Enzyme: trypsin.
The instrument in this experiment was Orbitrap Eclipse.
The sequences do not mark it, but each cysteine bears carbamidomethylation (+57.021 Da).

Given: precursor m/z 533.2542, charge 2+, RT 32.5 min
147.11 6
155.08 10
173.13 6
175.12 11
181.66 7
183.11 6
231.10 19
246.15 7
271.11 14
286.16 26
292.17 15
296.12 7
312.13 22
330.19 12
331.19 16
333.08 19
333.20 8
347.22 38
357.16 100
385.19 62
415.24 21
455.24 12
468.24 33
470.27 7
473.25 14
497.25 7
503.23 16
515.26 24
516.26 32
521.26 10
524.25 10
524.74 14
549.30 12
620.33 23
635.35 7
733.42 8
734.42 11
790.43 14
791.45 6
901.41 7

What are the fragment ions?
175.12: y1, 333.08: b3, 524.74: prec-NH3++, 549.30: y5, 620.33: y6, 733.42: y7, 790.43: y8

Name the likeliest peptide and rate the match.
{"CDGLAATTTR": "confident"}

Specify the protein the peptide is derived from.
Conserved hypothetical alanine rich protein (Rv2695, I6Y1I1), residues 120 to 129.

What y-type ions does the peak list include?
y1, y5, y6, y7 and y8.

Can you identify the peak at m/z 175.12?
The ion observed at m/z 175.12 is y1. It represents the last residue (R), charge 1+.